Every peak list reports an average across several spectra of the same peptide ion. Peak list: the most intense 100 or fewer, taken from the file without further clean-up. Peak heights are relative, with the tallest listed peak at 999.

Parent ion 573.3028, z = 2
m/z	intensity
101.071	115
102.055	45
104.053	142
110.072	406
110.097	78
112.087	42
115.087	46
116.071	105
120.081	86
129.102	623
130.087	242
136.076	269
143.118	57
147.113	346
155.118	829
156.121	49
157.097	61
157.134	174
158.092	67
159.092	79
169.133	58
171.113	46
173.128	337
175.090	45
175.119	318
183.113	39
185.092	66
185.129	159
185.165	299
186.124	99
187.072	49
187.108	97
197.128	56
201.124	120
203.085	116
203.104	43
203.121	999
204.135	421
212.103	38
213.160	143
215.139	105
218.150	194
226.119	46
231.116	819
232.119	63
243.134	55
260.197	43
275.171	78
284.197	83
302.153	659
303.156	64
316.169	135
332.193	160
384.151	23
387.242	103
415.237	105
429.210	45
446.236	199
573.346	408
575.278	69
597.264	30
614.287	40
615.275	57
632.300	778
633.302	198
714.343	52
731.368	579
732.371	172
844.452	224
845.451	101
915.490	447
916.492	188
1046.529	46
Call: VMALVGENGAGK (confidence 0.99)
Chemical formula: C48H84N14O16S
Calculated mass: 1144.5910 Da
Matched intensity: 69%
Cleavages seen: 11 of 11
Taxon: Escherichia coli
Order taken from the database: none
Fragment annotation: [(147.113, "y1"), (204.135, "y2"), (275.171, "y3"), (332.193, "y4"), (446.236, "y5"), (575.278, "y6"), (632.300, "y7"), (731.368, "y8"), (844.452, "y9"), (915.490, "y10"), (1046.529, "y11"), (231.116, "b2"), (302.153, "b3"), (415.237, "b4"), (129.102, "y1-H2O"), (130.087, "y1-NH3"), (186.124, "y2-H2O"), (187.108, "y2-NH3"), (429.210, "y5-NH3"), (614.287, "y7-H2O"), (615.275, "y7-NH3"), (714.343, "y8-NH3"), (203.121, "a2"), (387.242, "a4"), (157.097, "internal-VG"), (157.134, "internal-AL-CO"), (175.090, "internal-MA-CO"), (185.129, "internal-AL"), (185.165, "internal-LV-CO"), (187.072, "internal-GE"), (203.085, "internal-MA"), (213.160, "internal-LV"), (284.197, "internal-ALV"), (316.169, "internal-MAL"), (102.055, "E immonium"), (104.053, "M immonium"), (232.119, "b2 M+1"), (303.156, "b3 M+1"), (633.302, "y7 M+1"), (732.371, "y8 M+1"), (845.451, "y9 M+1"), (916.492, "y10 M+1")]

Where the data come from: organism=Escherichia coli. These are HCD spectra.